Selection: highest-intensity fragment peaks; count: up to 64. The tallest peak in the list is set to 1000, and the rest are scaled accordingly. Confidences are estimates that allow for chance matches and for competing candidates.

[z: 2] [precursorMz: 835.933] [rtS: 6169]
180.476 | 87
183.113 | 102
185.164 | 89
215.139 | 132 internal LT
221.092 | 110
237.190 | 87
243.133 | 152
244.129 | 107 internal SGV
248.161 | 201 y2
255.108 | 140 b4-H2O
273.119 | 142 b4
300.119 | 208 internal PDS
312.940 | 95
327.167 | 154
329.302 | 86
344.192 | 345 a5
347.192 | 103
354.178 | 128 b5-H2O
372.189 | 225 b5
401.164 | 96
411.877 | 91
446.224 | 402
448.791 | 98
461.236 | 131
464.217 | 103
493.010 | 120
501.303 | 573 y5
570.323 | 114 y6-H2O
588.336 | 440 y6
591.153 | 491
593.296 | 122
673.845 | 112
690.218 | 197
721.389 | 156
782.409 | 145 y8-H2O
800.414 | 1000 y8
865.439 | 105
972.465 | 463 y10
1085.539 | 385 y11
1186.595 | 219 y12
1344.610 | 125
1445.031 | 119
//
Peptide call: AGSGVLTLGDPDSPGVTK
Chance of being right: 99%
Modified residues: none
Chemical formula: C71H119N19O27
Explained intensity: 58%
Precursor neutral mass: 1669.851 Da
Order taken from the database: A1-G4, G9-D10, P11-D12, P14-V16, T17-K18

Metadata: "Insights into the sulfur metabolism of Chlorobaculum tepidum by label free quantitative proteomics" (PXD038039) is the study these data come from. The biological material was derived from Chlorobaculum tepidum TLS. Experimental condition: material: whole cell lysate; time: 40 hours post incubation. Proteins were subjected to digestion with trypsin. Precursors were fragmented using HCD.